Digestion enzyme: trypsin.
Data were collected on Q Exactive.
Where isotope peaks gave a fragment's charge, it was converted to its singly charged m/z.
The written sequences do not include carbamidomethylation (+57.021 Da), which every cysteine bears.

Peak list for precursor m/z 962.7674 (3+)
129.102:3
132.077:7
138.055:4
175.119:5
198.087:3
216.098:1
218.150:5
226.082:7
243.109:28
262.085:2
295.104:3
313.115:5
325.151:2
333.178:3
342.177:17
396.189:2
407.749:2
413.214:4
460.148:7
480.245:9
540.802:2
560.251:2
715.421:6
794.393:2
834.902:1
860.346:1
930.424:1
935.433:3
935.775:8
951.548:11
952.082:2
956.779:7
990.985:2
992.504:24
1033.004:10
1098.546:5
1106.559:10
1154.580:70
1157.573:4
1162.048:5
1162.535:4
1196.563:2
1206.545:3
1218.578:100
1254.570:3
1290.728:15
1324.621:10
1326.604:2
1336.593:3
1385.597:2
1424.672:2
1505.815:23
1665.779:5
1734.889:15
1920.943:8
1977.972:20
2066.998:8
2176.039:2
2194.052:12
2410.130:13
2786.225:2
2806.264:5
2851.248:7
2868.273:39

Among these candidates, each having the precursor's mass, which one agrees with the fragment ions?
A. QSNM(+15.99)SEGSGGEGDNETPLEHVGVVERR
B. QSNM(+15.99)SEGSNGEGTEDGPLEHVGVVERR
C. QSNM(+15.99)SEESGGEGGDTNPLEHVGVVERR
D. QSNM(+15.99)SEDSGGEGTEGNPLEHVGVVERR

C.

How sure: 99%
Peak assignments: 175.119 = y1, 198.087 = b2-H2O, 216.098 = b2, 313.115 = b3-NH3, 407.749 = y7 2+, 460.148 = b4-NH3, 540.802 = y9 2+, 715.421 = y6, 951.548 = y8, 1033.004 = y20 2+, 1162.048 = y22 2+, 1196.563 = y23-H2O 2+, 1290.728 = y11, 1505.815 = y13, 1734.889 = y16, 1920.943 = y18, 1977.972 = y19, 2176.039 = y21-H2O, 2194.052 = y21, 2410.130 = y23